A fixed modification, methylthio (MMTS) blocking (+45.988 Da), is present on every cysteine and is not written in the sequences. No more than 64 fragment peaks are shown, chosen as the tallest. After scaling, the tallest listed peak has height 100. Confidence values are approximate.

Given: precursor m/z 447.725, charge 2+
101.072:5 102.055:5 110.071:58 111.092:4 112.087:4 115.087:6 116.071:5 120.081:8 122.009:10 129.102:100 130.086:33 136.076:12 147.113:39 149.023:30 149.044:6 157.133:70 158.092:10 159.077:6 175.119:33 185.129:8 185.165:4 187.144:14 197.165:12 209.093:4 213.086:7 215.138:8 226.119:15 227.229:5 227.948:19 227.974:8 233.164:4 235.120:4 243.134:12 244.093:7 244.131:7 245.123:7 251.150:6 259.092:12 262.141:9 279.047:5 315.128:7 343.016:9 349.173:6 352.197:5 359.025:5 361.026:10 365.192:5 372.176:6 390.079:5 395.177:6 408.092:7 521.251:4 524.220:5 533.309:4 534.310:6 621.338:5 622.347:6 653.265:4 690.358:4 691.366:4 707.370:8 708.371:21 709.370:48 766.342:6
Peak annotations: 102.055 Imm-E | 129.102 y_1-H2O | 130.086 y_1-NH3 | 147.113 y_1 | 395.177 y_3 | 524.220 y_4 | 653.265 y_5 | 766.342 y_6
Likeliest peptide: KIEECVK, good
Molecular formula: C37H67N9O12S2
Explained intensity: 24%
Backbone bonds with an ion: 5 of 6
Order not shown by the fragments: C5-V6

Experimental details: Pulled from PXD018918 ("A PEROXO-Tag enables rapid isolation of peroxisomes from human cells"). Taxonomy: Homo sapiens. Sample conditions: strain: HEK293T; material: whole-cell lysate; extract: none (whole-cell digest); pool: Control-PEROXO and HA-PEROXO cells combined, high pH fractionated. The peptides result from digestion with trypsin. Tandem mass spectra were obtained on Q Exactive HF-X.